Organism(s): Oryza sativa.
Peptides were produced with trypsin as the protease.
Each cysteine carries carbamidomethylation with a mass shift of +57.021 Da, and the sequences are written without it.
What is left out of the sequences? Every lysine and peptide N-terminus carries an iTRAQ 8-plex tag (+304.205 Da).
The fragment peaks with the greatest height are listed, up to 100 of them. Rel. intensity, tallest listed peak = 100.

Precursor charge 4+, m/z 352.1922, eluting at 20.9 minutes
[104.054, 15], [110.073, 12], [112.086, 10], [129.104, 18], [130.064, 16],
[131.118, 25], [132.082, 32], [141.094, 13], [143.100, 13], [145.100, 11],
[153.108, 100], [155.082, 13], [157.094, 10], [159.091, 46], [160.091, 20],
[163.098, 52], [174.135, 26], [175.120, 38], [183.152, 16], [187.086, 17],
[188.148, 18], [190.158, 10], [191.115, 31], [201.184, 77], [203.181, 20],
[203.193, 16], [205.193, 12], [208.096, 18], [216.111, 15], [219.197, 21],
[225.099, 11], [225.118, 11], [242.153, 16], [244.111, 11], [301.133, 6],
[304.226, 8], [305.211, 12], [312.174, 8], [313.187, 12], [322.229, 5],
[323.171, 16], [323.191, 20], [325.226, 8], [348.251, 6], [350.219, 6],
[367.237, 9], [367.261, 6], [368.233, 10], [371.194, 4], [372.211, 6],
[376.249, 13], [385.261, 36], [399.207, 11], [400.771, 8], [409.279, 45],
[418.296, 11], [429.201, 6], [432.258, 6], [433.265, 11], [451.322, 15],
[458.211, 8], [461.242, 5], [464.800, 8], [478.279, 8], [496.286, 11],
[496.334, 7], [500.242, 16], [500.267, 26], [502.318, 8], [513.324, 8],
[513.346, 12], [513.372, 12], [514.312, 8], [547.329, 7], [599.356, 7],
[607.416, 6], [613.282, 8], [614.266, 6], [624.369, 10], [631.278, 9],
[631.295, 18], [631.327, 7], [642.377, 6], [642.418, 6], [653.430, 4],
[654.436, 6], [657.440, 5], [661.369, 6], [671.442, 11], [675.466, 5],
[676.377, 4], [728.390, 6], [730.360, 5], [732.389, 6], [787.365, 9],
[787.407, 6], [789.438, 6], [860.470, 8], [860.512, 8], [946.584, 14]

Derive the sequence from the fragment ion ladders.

The 4+ precursor at m/z 352.1922 corresponds to a neutral mass of 1404.740 Da.

Stepping through the y ions from the C-terminus, beginning from water plus a proton (19.018):
y1 175.120: +156.102 = R
y2 312.174: +137.054 = H
y3 399.207: +87.033 = S
y4 500.267: +101.060 = T
y5 631.295: +131.028 = M
y6 730.360: +99.065 = V
Subtracting the last y ion from MH+: 675.39 = a gap of unknown composition

From the N-terminus, the b series, with one proton (1.007) as its origin:
b1 376.249: +375.242 = A with the terminal +304.21
b2 433.265: +57.016 = G
b4 676.377: +243.112 = a gap that may be G + W (this step gives no order)

Sequence with mass gaps: AG[243.112]VMTSHR.

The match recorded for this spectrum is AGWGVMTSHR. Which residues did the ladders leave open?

WG weighs 243.101, for the gap of 243.112.
Calculated mass 1404.724 Da; observed 1404.740 Da.

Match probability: 0.90
Fragment matches:
104.054 → M immonium
110.073 → H immonium
112.086 → R-NH3 immonium
159.091 → W immonium
175.120 → y1
305.211 → cleaved tag
312.174 → y2
348.251 → a1
376.249 → b1
399.207 → y3
433.265 → b2
500.267 → y4
613.282 → y5-H2O
614.266 → y5-NH3
631.295 → y5
676.377 → b4
730.360 → y6